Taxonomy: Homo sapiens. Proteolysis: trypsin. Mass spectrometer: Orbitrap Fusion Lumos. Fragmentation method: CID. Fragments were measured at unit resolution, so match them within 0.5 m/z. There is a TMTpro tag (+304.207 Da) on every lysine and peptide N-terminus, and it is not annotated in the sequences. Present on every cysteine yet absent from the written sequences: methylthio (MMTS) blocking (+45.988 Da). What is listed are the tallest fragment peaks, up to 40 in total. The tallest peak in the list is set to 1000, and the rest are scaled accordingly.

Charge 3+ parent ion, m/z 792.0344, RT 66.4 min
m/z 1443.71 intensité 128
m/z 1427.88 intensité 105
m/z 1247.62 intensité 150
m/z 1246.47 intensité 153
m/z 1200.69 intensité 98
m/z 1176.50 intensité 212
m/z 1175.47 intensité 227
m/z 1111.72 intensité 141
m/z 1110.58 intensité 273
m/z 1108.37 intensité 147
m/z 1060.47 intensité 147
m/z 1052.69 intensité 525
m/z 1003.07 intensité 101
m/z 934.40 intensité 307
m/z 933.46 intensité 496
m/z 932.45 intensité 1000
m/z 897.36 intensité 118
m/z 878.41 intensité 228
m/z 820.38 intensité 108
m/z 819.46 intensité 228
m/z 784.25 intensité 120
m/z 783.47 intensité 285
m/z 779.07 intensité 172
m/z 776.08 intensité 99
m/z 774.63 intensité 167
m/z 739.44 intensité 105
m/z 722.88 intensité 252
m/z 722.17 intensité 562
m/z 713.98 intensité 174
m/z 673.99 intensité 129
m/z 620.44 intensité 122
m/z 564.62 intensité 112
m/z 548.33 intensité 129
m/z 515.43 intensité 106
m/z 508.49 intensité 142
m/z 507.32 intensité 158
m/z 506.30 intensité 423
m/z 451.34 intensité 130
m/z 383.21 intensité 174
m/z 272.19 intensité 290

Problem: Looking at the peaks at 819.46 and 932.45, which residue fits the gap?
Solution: The interval measures 112.99 and matches leucine or isoleucine (L/I), residue mass 113.08.

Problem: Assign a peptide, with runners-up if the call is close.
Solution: SDYCLPVADYNYNPHPR
Chance of being right: 0.99

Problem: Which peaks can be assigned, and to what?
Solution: 272.19 y(2); 506.30 y(4); 515.43 b(6)^2+; 620.44 y(5); 722.17 y(12)^2+; 739.44 b(10)^2+; 783.47 y(6); 819.46 b(4); 820.38 b(4) isotope; 897.36 y(7); 932.45 b(5); 933.46 b(5) isotope; 1060.47 y(8); 1110.58 b(7)-18; 1111.72 b(7)-18 isotope; 1175.47 y(9); 1176.50 y(9) isotope; 1246.47 y(10); 1247.62 y(10) isotope